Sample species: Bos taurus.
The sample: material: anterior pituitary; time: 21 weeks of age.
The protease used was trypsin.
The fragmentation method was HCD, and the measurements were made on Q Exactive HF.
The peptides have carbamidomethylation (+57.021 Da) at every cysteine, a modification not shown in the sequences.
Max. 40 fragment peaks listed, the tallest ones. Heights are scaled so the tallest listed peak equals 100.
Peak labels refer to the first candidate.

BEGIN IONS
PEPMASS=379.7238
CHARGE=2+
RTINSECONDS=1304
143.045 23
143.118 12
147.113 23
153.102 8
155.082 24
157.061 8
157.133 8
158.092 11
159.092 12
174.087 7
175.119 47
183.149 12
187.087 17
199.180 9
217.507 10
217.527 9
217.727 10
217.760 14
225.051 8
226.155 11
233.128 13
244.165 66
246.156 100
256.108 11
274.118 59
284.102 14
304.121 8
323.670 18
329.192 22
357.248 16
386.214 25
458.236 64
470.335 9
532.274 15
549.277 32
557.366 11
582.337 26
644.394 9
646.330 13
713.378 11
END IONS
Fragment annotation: 147.113 = y1 +K, 244.165 = y2 +P, 357.248 = y3 +L, 470.335 = y4 +I, 557.366 = y5 +S, 644.394 = y6 +S, 226.155 = y2-H2O, 174.087 = a2
ID: NSSILPK [0.98]
Chemical formula: C33H59N9O11 | Monoisotopic mass: 757.4334 Da | Intensity explained: 18% | Measured neutral mass: 757.433 Da | Stretches of unproven order: none